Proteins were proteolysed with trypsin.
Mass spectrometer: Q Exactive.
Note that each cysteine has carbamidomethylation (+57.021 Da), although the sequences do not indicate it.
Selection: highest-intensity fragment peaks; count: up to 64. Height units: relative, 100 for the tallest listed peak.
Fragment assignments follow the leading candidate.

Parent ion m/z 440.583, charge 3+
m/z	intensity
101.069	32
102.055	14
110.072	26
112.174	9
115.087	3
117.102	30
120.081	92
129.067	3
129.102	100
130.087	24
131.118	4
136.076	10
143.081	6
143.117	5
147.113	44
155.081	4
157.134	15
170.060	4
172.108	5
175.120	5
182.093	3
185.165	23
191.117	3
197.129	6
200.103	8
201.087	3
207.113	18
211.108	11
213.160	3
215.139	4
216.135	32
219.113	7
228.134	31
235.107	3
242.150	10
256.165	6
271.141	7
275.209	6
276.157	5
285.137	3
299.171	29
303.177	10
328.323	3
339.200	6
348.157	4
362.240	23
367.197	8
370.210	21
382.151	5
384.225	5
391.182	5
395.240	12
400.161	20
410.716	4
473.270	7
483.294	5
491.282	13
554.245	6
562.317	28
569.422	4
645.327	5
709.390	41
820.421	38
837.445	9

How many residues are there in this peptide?
12 residues.

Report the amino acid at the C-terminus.
Lysine (K)

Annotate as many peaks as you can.
y1 +K: 147.113
y2 +K: 275.209
y3 +S: 362.240
y4 +E: 491.282
y5 +A: 562.317
y6 +F: 709.390
y7 +Q: 837.445
b2 +VQ: 228.134
b3 +A: 299.171
b4 +A: 370.210
b5 +I: 483.294
y1-H2O: 129.102
y1-NH3: 130.087
y4-H2O: 473.270
y7-NH3: 820.421
y7-NH3++: 410.716
b2-NH3: 211.108
AA-CO internal: 115.087
AA internal: 143.081
QA-CO internal: 172.108
FA-CO internal: 191.117
QA internal: 200.103
AE internal: 201.087
SK internal: 216.135
FA internal: 219.113
IQ internal: 242.150
AAI internal: 256.165
QAA internal: 271.141
FAE internal: 348.157
QAAI internal: 384.225
imm. Q: 101.069
imm. E: 102.055
imm. F: 120.081

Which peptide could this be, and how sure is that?
VQAAIQFAESKK
Confidence in the match: 99%
Could also be: none close

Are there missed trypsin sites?
Yes: after K11 (1 in all).

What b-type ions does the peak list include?
b2, b3, b4 and b5.